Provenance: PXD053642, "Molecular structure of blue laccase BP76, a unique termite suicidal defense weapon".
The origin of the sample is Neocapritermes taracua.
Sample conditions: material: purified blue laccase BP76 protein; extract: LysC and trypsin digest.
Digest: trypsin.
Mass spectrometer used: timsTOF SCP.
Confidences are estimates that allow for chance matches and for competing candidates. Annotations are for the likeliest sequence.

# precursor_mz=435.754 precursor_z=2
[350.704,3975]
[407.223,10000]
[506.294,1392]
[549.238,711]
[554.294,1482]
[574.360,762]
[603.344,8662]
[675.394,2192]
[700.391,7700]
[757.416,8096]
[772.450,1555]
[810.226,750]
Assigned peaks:
407.223,y(3) +PYK
506.294,y(4) +V
603.344,y(5) +P
700.391,y(6) +P
350.704,y(6)^2
757.416,y(7) +G
554.294,int(PPVPY)
Best candidate: IGPPVPYK (0.99)
Modifications: none
Elemental formula: C43H67N9O10
Monoisotopic mass: 869.5011 Da
Matched intensity: 87%
Bonds covered: 5 of 7
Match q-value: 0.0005
Neutral mass: 869.493 Da
Termini: one end was not made by the enzyme
Residues the ladder does not order: P6-K8